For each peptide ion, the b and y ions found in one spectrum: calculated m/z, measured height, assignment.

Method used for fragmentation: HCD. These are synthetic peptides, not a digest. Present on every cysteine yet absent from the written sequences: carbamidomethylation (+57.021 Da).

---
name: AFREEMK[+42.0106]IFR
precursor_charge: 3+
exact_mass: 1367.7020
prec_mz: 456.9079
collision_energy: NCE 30
masses: [175.119,218.139,219.113,303.192,317.153,322.187,375.214,435.271,467.726,504.257,575.805,605.377,633.299,649.340,764.340,865.460,934.445,994.503]
heights: [25,2,2,6,2,59,5,100,1,6,37,49,39,41,22,2,14,1]
annotation: ["y1","y3^2","b2","y4^2","b5^2","y2","b3","y3","b7^2","b4","y8^2","y4","b5","y9^2","b6","y6","b7","y7"]

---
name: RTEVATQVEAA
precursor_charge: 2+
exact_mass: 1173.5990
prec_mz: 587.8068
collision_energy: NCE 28
masses: [161.092,290.135,329.680,387.199,389.203,393.709,443.243,486.267,507.764,517.262,543.283,557.304,658.352,786.410,885.479,1014.521,1085.559]
heights: [48,11,10,4,5,35,79,13,48,2,10,32,18,100,54,51,1]
annotation: ["y2","y3","b6^2","b3","y4","b7^2","b8^2","b4","b9^2","y5","b10^2","b5","b6","b7","b8","b9","b10"]

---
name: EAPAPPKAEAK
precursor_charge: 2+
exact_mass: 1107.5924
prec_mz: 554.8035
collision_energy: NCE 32
masses: [147.113,201.087,218.150,298.140,322.192,369.177,370.719,406.237,418.230,454.764,490.282,643.377,691.377,740.430,762.414,811.467,891.457,908.520,962.494]
heights: [4,10,9,6,1,4,91,5,3,100,10,13,3,89,3,11,3,21,2]
annotation: ["y1","b2","y2","b3","y6^2","b4","y7^2","y8^2","y4","y9^2","y10^2","y6","b7","y7","b8","y8","b9","y9","b10"]

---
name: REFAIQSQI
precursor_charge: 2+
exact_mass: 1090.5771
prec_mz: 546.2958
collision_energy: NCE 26
masses: [132.102,260.160,286.151,309.174,347.193,373.203,416.719,433.219,475.251,480.749,504.257,588.335,617.341,745.399,832.431,960.490]
heights: [11,11,2,10,16,27,17,4,8,3,33,1,92,100,31,30]
annotation: ["y1","y2","b2","b5^2","y3","b6^2","b7^2","b3","y4","b8^2","b4","y5","b5","b6","b7","b8"]